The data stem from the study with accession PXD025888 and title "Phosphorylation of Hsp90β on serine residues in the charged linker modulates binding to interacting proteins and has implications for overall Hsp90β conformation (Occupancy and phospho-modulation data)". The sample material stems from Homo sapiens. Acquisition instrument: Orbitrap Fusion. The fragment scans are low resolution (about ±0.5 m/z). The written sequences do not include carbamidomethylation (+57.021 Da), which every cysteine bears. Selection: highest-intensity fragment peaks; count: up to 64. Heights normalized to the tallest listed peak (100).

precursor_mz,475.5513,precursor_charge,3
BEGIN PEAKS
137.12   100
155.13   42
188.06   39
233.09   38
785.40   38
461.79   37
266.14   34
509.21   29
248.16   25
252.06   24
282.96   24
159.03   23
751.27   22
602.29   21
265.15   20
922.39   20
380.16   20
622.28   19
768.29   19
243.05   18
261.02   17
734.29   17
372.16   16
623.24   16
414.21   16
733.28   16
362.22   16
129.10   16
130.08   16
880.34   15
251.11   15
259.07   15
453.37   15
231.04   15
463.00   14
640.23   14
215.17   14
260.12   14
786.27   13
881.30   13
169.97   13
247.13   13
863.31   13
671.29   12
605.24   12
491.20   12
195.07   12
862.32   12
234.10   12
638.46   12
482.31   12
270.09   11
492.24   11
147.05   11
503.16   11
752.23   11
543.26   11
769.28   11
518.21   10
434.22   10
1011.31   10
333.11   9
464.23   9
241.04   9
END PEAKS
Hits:
1) MEELHNQEMQK(+8), probability 0.98
Formula: C51[13C]6H93N15[15N]2O21S2 | Precursor mass error: +0.4 ppm | Share of listed intensity explained: 41% | Backbone bonds with an ion: 8 of 10 | Protein: Splicing factor, proline- and glutamine-rich (SFPQ, P23246) | Residues: 549-559 | Protein's organism: Homo sapiens | Observed mass: 1423.632 Da
Assigned peaks:
ion	m/z
y1-H2O	137.12
y1	155.13
a2	233.09
b2-H2O	243.05
b2	261.02
y2-H2O	265.15
y2-NH3	266.14
y3	414.21
y7^2	461.79
b4	503.16
y8^2	518.21
y4	543.26
b5-H2O	622.28
b5	640.23
y5	671.29
y6	785.40
y6 isotope	786.27
y7	922.39
b8	1011.31